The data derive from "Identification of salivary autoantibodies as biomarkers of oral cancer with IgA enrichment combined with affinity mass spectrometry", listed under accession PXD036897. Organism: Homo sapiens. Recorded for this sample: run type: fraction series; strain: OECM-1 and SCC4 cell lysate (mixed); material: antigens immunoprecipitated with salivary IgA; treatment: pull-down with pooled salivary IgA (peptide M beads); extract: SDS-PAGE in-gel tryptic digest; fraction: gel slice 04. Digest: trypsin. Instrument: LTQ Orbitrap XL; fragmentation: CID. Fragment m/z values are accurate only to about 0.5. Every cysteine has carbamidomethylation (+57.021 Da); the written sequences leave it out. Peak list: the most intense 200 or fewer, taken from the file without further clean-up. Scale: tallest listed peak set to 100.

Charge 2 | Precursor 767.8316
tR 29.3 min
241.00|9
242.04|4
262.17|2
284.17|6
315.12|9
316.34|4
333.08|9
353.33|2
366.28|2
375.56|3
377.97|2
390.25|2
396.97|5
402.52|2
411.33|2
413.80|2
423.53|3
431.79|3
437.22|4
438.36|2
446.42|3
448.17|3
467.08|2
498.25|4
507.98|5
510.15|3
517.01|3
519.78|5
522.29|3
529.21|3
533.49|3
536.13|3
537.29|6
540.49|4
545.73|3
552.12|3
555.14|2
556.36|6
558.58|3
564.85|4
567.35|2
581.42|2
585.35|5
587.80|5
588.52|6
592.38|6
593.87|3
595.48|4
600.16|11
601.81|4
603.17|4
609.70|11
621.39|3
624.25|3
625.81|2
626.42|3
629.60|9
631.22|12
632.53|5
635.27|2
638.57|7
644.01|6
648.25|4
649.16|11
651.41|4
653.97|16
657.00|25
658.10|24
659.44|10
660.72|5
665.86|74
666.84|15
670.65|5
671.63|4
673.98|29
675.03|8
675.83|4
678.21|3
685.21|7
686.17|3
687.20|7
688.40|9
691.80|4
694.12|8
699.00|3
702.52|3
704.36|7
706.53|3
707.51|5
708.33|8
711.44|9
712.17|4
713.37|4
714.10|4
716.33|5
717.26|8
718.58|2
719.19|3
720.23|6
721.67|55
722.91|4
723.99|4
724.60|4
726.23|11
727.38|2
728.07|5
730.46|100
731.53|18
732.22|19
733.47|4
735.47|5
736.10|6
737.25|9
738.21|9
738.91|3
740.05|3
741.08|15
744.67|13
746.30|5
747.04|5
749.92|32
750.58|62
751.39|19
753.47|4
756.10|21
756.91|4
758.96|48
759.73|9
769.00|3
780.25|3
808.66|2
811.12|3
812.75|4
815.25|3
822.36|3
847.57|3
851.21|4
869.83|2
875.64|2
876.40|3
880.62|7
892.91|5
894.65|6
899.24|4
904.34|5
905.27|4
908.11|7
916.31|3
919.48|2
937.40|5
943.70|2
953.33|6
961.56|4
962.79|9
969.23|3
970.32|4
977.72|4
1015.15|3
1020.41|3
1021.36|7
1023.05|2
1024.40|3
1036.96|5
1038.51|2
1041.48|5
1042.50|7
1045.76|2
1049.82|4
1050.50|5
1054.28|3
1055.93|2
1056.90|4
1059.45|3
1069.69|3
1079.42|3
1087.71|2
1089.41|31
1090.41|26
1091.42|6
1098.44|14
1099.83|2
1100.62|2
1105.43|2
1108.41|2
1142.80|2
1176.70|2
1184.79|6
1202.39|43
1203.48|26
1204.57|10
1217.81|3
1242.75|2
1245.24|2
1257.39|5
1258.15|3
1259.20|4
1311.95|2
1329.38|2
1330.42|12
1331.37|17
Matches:
* YLCGAHSDGQLQEG 99%
PTMs: only the fixed ones
Monoisotopic mass: 1533.6518 Da
Intensity explained: 29%
Bond coverage: 9 of 13
Peptide ends: one end was not made by the enzyme
Assignments: 315.12 = y3-H2O, 333.08 = y3, 629.60 = y12++, 631.22 = y6, 665.86 = b12++, 730.46 = b13++, 746.30 = y7, 758.96 = precursor-H2O++, 815.25 = y8-H2O, 904.34 = b8, 905.27 = b8 isotope, 970.32 = y9, 1089.41 = b10, 1090.41 = b10 isotope, 1098.44 = y11, 1202.39 = b11, 1203.48 = b11 isotope, 1330.42 = b12